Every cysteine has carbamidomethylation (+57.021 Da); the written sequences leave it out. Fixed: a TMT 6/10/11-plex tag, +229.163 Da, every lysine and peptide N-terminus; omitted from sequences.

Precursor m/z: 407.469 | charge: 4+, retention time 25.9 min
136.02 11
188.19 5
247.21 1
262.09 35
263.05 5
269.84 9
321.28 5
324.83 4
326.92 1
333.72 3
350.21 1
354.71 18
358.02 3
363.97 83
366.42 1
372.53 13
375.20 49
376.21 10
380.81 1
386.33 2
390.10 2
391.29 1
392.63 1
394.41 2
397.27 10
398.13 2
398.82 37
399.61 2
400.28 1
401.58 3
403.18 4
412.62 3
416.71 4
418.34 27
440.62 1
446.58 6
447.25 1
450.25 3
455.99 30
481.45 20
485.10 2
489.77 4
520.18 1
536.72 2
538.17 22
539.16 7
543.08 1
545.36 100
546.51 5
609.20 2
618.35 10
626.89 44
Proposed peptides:
#1 ASHHGLEQYLSR (confidence 99%)
Formula: C68[13C]4H112N21[15N]O21
Monoisotopic mass: 1625.8477 Da
Share of listed intensity explained: 74%
Backbone bonds with an ion: 5 of 11
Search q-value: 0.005
Precursor neutral mass: 1625.847 Da
What each peak is: 136.02 = Y immonium, 188.19 = y3++, 262.09 = y2+, 269.84 = y4++, 333.72 = y5++, 363.97 = b8+++, 375.20 = y3+, 376.21 = y3+ M+1, 416.71 = b6++, 418.34 = b9+++, 455.99 = b10+++, 481.45 = b7++, 538.17 = y4+, 539.16 = y4+ M+1, 545.36 = b8++, 626.89 = b9++

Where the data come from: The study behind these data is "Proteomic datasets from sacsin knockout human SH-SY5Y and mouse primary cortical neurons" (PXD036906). Sample origin: Mus musculus. The study asks how loss of sacsin, the protein mutated in the inherited cerebellar ataxia ARSACS, causes cellular deficits. Sacsin knockout and wild type human SH-SY5Y cells and mouse primary cortical neurons were profiled by proteome, phosphoproteome, kinome and surfaceome analyses. The single run here is a TMT-multiplexed primary neuron proteome search result that combines both genotypes. The digesting enzyme was trypsin. Fragmentation type: CID. The fragment scans are low resolution (about ±0.5 m/z).